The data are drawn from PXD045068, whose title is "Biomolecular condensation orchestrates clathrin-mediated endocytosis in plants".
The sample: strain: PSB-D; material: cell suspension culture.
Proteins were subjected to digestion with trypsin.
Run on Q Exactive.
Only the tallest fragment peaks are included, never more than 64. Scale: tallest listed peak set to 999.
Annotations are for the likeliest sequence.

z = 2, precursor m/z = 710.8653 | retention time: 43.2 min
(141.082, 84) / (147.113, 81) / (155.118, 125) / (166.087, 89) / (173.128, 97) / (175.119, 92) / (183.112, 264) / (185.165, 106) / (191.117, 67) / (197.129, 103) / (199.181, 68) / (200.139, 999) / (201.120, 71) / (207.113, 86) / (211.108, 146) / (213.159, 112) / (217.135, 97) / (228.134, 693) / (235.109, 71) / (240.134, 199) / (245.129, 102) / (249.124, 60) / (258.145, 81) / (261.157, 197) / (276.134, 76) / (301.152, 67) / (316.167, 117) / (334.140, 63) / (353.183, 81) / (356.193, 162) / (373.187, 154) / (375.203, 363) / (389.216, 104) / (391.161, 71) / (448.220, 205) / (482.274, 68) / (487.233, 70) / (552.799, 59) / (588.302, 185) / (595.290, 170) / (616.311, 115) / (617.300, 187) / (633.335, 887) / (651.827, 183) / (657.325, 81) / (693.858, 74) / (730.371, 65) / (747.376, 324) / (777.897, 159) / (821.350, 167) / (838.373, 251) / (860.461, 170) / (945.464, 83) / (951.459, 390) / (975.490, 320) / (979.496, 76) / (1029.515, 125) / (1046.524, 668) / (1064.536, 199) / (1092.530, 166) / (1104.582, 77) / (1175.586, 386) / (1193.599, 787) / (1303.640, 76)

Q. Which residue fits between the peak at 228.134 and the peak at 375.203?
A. For a gap of 147.069, the match is phenylalanine (F), with residue mass 147.068.

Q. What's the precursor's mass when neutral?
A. Using (m/z − 1.00728) × 2, the mass is 1419.716 Da.

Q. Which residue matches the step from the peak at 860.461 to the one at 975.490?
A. That is a gap of 115.029, so it matches aspartate (D) (residue mass 115.027).

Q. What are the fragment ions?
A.
m/z 147.113: y1 +K
m/z 261.157: y2 +N
m/z 389.216: y3 +Q
m/z 633.335: y5 +PF
m/z 747.376: y6 +N
m/z 860.461: y7 +L
m/z 975.490: y8 +D
m/z 1046.524: y9 +A
m/z 1193.599: y10 +F
m/z 228.134: b2 +NL
m/z 375.203: b3 +F
m/z 616.311: y5-NH3
m/z 1029.515: y9-NH3
m/z 1175.586: y10-H2O
m/z 588.302: y10-H2O++
m/z 211.108: b2-NH3
m/z 657.325: b6-NH3
m/z 200.139: a2
m/z 217.135: int(PF-CO)
m/z 245.129: int(PF)
m/z 276.134: int(FQ)
m/z 334.140: int(FAD)
m/z 373.187: int(PFQ)
m/z 487.233: int(NPFQ)

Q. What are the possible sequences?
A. NLFADLNPFQNK
How sure: 0.99

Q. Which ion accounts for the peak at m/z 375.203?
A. m/z 375.203 represents b3, namely the first 3 residues (NLF), charge 1+.

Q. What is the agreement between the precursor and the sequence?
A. Computed m/z 710.8646, giving +1.0 ppm error.

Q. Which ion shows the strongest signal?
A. m/z 200.139 = a2; the first 2 residues (NL), charge 1+, minus CO.

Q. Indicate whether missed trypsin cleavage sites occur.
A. No missed sites.